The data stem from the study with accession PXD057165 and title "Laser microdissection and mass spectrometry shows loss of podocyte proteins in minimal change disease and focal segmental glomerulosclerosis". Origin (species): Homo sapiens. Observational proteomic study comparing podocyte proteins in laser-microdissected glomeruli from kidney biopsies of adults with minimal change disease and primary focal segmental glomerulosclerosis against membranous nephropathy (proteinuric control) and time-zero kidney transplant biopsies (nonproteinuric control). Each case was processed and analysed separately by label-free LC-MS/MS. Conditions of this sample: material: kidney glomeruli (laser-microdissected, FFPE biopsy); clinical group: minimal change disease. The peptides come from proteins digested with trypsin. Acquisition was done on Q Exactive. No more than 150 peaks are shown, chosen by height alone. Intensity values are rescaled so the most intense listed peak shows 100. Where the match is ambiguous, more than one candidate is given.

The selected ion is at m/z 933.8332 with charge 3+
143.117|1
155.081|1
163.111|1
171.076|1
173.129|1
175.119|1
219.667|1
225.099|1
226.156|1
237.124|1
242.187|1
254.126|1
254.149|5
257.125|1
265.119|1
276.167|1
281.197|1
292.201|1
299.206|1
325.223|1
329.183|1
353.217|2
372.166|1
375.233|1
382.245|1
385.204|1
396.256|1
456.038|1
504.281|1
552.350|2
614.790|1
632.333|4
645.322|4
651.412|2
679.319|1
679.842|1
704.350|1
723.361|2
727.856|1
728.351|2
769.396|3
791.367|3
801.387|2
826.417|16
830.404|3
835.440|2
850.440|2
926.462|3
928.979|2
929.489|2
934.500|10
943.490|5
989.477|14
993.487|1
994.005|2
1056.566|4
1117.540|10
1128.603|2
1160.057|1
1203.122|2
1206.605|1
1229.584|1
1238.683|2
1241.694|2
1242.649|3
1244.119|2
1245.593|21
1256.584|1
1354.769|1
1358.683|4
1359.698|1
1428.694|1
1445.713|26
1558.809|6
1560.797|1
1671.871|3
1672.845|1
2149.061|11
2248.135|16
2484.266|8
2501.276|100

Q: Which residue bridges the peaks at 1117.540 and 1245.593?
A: The match is glutamine (Q): gap 128.053, residue mass 128.059.

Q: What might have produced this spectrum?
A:
#1 GLKPGVVYEGQLISIQQYGHQEVTR: almost certain

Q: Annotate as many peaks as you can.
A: 143.117 a2; 155.081 PG internal; 175.119 y1; 226.156 KP internal; 242.187 LK internal; 254.149 PGV internal; 257.125 QQ internal; 276.167 y2; 281.197 b3-H2O; 299.206 b3; 329.183 SIQ internal; 353.217 PGVV internal; 375.233 y3; 382.245 KPGV internal; 385.204 y6(2+); 396.256 b4; 504.281 y4; 552.350 b6; 614.790 y10-NH3(2+); 632.333 y5; 645.322 PGVVYE internal; 651.412 b7; 679.842 y11(2+); 723.361 y12(2+); 769.396 y6; 826.417 y7; 928.979 y16(2+); 929.489 y16(2+) isotope; 989.477 y8; 1117.540 y9; 1128.603 b11; 1241.694 b12; 1245.593 y10; 1354.769 b13; 1358.683 y11; 1359.698 y11 isotope; 1428.694 y12-NH3; 1445.713 y12; 1558.809 y13; 1671.871 y14; 2149.061 y18; 2248.135 y19; 2484.266 y22-NH3; 2501.276 y22

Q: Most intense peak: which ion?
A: For m/z 2501.276, the assignment is y22: the last 22 residues (PGVVYEGQLISIQQYGHQEVTR), charge 1+.